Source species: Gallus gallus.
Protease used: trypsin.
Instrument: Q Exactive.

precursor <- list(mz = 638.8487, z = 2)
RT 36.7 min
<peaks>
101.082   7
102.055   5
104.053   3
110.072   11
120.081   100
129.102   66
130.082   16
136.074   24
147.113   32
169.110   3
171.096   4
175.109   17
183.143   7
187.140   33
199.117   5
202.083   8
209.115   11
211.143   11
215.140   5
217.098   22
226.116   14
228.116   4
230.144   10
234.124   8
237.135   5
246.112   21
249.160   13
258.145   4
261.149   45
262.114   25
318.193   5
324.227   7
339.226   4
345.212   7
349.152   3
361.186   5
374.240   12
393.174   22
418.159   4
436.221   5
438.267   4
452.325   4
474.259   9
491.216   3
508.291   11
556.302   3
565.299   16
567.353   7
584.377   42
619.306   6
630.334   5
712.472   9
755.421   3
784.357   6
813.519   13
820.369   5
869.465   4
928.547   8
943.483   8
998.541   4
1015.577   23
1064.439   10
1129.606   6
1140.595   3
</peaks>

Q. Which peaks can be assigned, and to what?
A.
F immonium	120.081
y1-H2O	129.102
y1	147.113
a2	234.124
int(PII)	324.227
b3	349.152
y3	374.240
int(NSDT)	418.159
int(PIIN)	438.267
int(KPII)	452.325
y9 2+	508.291
y5-NH3	567.353
y5	584.377
prec-NH3 2+	630.334
y6	712.472
y7	813.519
y8	928.547
y9	1015.577

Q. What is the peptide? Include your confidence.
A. FNSDTKPIINK
How sure: very strong

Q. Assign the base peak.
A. The peak at m/z 120.081 belongs to F immonium, i.e. the immonium ion of phenylalanine.

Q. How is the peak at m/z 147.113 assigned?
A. The signal at m/z 147.113 is annotated y1: the last residue (K), charge 1+.

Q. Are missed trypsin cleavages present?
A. Count: 0.